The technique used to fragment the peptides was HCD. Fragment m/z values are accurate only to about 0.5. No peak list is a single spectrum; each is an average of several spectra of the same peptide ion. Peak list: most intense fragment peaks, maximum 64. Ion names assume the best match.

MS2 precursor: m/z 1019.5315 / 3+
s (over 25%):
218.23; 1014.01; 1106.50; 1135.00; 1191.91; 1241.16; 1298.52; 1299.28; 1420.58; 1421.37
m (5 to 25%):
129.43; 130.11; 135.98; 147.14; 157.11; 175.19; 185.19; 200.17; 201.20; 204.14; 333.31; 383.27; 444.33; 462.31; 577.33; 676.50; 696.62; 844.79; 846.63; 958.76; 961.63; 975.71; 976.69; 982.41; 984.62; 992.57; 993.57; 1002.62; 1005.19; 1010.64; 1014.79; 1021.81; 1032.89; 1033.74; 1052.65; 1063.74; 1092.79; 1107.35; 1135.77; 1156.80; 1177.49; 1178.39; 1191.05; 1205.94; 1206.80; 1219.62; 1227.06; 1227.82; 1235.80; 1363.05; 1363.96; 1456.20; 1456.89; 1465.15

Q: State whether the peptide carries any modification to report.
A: No, there is none to report.

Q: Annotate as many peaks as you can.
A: 147.14 -> y1 +K | 218.23 -> y2 +A | 333.31 -> y3 +D | 462.31 -> y4 +E | 577.33 -> y5 +D | 676.50 -> y6 +V | 846.63 -> y8 +GL | 993.57 -> y9 +F | 975.71 -> y17^2 | 1052.65 -> y19^2 +PG | 185.19 -> b2 +LA | 1235.80 -> b13 | 696.62 -> b14^2 +R | 1032.89 -> b20^2 | 1135.00 -> b22^2 +FG | 1298.52 -> b25^2 +LVD | 1363.05 -> b26^2 +E | 1420.58 -> b27^2 +D | 130.11 -> y1-NH3 | 200.17 -> y2-H2O | 201.20 -> y2-NH3 | 444.33 -> y4-H2O | 157.11 -> a2 | 1106.50 -> y10 or b21^2

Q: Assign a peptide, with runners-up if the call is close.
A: LAANTGTPARPGQRPAEVYLFGLVDEDAK
Estimated confidence: 99%